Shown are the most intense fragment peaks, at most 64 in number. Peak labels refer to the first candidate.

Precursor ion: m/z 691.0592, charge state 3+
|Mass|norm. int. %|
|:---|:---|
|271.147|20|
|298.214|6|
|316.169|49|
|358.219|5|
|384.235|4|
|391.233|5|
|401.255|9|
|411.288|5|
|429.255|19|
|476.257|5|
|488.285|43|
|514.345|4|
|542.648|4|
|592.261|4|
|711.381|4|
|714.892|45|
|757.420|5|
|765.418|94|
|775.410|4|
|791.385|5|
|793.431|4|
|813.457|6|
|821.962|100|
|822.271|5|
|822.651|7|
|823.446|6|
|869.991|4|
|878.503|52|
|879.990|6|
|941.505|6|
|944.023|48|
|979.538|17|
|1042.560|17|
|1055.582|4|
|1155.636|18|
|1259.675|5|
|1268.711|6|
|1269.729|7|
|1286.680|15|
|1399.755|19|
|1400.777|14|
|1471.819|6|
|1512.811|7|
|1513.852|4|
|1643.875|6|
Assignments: 391.23: y3 +FPK; 488.29: y4 +P; 714.89: y13^2; 765.42: y14^2 +T; 821.96: y15^2 +L; 878.50: y16^2 +L; 944.02: y17^2 +M; 979.54: y18^2 +A; 316.17: b3 +LAM; 429.26: b4 +L; 1512.81: y14-NH3; 869.99: y16-NH3^2; 401.26: a4
Assignment: LAMLLTGAESLRDVIPFPK
P(correct): 90%
Formula: C95H159N23O26S
Calculated mass: 2070.1547 Da
Precursor error: +0.5 ppm
Intensity explained: 67%
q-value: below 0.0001
Source protein: Aspartate--tRNA(Asp/Asn) ligase (aspS, Q1D3C3)
Location: 554-572
Organism: Myxococcus xanthus

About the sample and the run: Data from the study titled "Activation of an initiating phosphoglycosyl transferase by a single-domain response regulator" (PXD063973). The origin of the sample is Myxococcus xanthus DK 1622. Conditions of this sample: strain: DK1622 background; material: cells. enzyme=trypsin. Instrument: Orbitrap Exploris 480, HCD.